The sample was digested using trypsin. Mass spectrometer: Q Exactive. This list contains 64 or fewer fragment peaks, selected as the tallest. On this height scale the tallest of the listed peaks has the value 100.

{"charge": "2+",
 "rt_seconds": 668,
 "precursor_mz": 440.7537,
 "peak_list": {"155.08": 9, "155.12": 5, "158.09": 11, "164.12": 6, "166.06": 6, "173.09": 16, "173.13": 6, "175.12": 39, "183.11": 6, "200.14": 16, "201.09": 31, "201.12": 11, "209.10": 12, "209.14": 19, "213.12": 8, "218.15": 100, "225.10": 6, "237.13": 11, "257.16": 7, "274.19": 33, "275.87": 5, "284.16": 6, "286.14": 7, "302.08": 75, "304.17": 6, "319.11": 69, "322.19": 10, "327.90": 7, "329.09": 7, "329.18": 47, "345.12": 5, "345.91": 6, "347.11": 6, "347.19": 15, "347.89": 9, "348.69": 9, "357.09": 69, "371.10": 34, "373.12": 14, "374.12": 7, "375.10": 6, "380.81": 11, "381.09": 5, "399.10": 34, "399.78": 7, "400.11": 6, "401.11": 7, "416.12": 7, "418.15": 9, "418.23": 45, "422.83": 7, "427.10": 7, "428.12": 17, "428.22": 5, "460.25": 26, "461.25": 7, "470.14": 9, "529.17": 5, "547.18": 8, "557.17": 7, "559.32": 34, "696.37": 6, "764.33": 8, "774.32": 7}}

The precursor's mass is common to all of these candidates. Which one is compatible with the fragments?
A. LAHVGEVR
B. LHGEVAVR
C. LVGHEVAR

A, i.e. LAHVGEVR.

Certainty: confident, 98%
Fragment ions:
y1-NH3: 158.09
y1: 175.12
y2-NH3: 257.16
y2: 274.19
b3-H2O: 304.17
b3: 322.19
y6^2: 348.69
y4: 460.25
y5: 559.32
y6: 696.37